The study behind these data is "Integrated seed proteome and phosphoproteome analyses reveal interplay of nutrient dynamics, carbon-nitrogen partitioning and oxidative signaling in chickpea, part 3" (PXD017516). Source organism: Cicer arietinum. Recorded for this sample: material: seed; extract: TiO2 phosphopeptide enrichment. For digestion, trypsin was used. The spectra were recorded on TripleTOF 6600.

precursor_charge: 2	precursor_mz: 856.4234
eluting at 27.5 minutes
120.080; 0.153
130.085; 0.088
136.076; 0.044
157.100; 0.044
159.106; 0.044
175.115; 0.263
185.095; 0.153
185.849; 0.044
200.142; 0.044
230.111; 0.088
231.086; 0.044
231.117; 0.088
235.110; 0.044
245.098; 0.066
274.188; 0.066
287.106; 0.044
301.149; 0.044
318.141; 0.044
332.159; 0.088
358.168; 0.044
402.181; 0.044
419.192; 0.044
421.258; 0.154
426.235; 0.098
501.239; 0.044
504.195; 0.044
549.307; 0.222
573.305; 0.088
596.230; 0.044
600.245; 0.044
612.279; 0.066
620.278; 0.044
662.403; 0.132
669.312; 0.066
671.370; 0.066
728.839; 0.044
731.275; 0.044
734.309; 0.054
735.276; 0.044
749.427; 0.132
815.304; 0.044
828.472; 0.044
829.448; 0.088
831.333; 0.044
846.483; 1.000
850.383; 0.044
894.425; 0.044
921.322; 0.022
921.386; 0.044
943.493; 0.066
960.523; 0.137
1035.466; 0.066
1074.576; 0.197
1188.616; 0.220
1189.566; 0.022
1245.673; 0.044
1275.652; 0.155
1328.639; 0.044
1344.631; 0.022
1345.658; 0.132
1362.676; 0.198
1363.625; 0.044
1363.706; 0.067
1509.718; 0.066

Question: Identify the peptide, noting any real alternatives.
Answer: TTFSSNNNPSLQFVR 0.99

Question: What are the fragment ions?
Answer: 274.188 (y2); 421.258 (y3); 549.307 (y4); 662.403 (y5); 749.427 (y6); 846.483 (y7); 960.523 (y8); 1074.576 (y9); 1188.616 (y10); 1275.652 (y11); 1362.676 (y12); 1509.718 (y13); 828.472 (y7-H2O); 829.448 (y7-NH3); 943.493 (y8-NH3); 1345.658 (y12-NH3); 185.095 (b2-H2O); 332.159 (b3-H2O); 419.192 (b4-H2O); 620.278 (b6-H2O); 734.309 (b7-H2O); 235.110 (internal FS); 426.235 (internal PSLQ); 573.305 (internal PSLQF); 120.080 (imm(F))

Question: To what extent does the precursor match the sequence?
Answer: Theory gives m/z 856.4236; the error is then -0.2 ppm.

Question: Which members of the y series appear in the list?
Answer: y2, y3, y4, y5, y6, y7, y8, y9, y10, y11, y12 and y13.

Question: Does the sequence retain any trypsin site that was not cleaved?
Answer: None were missed.

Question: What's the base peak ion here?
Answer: The ion observed at m/z 846.483 is y7. It represents the last 7 residues (PSLQFVR), charge 1+.